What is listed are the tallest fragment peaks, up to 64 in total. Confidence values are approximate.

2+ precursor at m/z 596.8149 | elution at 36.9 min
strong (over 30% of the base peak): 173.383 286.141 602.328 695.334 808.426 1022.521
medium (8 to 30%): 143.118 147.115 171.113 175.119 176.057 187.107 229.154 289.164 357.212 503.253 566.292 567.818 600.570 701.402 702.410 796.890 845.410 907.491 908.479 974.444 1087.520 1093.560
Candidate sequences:
1. VADVLEYLDR, probability 0.99
Error: +1.4 ppm
Cleavages seen: 7 of 9
Organism: Ferrimicrobium acidiphilum
Measured neutral mass: 1191.615 Da
Assignments: y6+ at 808.43 | y8+ at 1022.52 | b3+ at 286.14 | y5+ at 695.33 | y7+ at 907.49 | y8-NH3++ at 503.25 | y4+ at 566.29 | a2+ at 143.12 | b2+ at 171.11 | y9+ at 1093.56 | y1+ at 175.12

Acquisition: The biological source of the sample is Ferrimicrobium acidiphilum DSM 19497. Experimental condition: strain: DSM 19497; material: cells. Digestion of the proteins employed trypsin. These are HCD spectra acquired on Orbitrap Fusion.